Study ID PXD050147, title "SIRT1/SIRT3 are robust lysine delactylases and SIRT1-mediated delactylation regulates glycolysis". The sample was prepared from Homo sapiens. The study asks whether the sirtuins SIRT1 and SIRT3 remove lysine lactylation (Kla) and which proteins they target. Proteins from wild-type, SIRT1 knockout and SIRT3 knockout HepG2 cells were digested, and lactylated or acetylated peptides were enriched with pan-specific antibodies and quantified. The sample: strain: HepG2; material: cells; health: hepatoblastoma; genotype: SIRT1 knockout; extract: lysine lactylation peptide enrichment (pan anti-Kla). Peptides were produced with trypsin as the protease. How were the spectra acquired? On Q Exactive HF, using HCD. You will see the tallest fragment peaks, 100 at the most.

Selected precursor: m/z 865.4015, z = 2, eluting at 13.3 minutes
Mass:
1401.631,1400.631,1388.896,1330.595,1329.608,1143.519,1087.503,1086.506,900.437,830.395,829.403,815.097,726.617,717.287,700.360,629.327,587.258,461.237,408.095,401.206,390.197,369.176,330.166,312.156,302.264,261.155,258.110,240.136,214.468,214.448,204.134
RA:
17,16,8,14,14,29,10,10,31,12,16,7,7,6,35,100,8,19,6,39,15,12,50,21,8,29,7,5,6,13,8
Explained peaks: 204.134 y2 +GK, 261.155 y3 +G, 390.197 y4 +E, 461.237 y5 +A, 629.327 y7 +PA, 700.360 y8 +A, 829.403 y9 +E, 900.437 y10 +A, 1086.506 y12 +GE, 1143.519 y13 +G, 1329.608 y15 +GE, 1400.631 y16 +A, 330.166 b2 +K[Lactyl]E, 401.206 b3 +A, 587.258 b5 +GE, 312.156 b2-H2O, 240.136 int. APA, 258.110 int. EAG, 369.176 int. AEAP, 1087.503 y12 isotope, 1401.631 y16 isotope
Likeliest peptide: K[Lactyl]EAGEGGEAEAPAAEGGK
Certainty: 75%
Alternatives: other (25%)